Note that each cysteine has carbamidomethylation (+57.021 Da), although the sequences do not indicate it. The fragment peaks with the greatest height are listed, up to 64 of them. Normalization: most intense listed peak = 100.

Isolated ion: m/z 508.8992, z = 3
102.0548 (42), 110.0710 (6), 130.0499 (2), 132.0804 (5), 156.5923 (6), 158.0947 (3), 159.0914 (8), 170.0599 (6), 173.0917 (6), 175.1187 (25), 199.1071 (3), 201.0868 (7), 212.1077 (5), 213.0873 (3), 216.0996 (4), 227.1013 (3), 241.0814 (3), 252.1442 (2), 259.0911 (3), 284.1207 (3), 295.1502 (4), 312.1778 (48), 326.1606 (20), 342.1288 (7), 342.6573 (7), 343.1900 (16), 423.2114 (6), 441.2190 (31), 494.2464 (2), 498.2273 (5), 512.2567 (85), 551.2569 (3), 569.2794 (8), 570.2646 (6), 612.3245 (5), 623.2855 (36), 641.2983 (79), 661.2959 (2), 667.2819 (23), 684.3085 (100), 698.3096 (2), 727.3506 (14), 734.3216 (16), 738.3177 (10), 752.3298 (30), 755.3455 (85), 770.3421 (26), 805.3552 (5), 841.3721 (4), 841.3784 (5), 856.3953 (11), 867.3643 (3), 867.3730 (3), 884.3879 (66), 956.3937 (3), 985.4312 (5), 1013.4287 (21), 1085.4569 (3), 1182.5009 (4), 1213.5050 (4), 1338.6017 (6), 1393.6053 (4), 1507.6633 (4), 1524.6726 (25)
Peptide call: WRPEDAEEAEHR, very high, 99%
Mods: none | Chemical formula: C64H93N21O23 | Calculated mass: 1523.6753 Da | Precursor error: +0.3 ppm | Explained intensity: 92% | Cleavages seen: 11 of 11 | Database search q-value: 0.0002 | Neutral mass: 1523.676 Da | Order not shown by the fragments: none
Marked peaks: {"102.0548": "immonium E", "110.0710": "immonium H", "156.5923": "y2²⁺", "158.0947": "y1-NH3", "159.0914": "immonium W", "173.0917": "int AE-CO", "175.1187": "y1", "199.1071": "int PE-CO", "201.0868": "int AE", "212.1077": "b3-NH3²⁺", "227.1013": "int PE", "241.0814": "int EE-H2O", "259.0911": "int EE", "295.1502": "y2-NH3", "312.1778": "y2", "326.1606": "b2-NH3", "342.1288": "int PED", "342.6573": "b5²⁺", "343.1900": "b2", "423.2114": "b3-NH3", "441.2190": "y3", "494.2464": "y4-H2O", "498.2273": "int RPED", "512.2567": "y4", "569.2794": "b4", "623.2855": "y5-H2O", "641.2983": "y5", "661.2959": "y11-NH3²⁺", "667.2819": "b5-NH3", "684.3085": "b5", "727.3506": "a6", "738.3177": "b6-NH3", "752.3298": "y6-H2O", "755.3455": "b6", "770.3421": "y6", "841.3784": "y7", "856.3953": "a7", "867.3643": "b7-NH3", "884.3879": "b7", "985.4312": "a8", "1013.4287": "b8", "1085.4569": "y9", "1182.5009": "y10", "1213.5050": "b10", "1338.6017": "y11", "1524.6726": "parent"}

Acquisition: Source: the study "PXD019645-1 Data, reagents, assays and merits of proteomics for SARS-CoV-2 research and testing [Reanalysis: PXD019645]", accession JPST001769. Protein digestion was performed with trypsin. The instrument used was Orbitrap Fusion Lumos.